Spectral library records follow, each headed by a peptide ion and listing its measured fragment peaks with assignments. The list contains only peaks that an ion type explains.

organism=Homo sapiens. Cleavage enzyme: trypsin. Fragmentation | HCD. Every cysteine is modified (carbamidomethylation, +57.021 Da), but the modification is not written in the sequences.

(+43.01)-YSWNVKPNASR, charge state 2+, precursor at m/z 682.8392
> [136.08,101] <immonium Y>
> [159.09,405] <immonium W>
> [175.12,90] <y1>
> [179.08,98] <a1>
> [207.08,74] <b1>
> [262.15,54] <y2>
> [274.12,78] <internal SW>
> [294.11,82] <b2>
> [301.13,71] <internal WN>
> [388.16,225] <internal SWN>
> [443.25,190] <y8^2+>
> [462.18,70] <b3-H2O>
> [480.19,66] <b3>
> [536.29,406] <y9^2+>
> [544.28,999] <y5>
> [579.80,509] <y10^2+>
> [594.23,96] <b4>
> [672.38,583] <y6>
> [673.84,82] <p-H2O^2+>
> [674.33,410] <p-NH3^2+>
> [693.30,170] <b5>
> [771.45,315] <y7>
> [868.46,180] <y8-NH3>
> [885.48,312] <y8>
> [1071.56,94] <y9>
Posterior probability: 0.99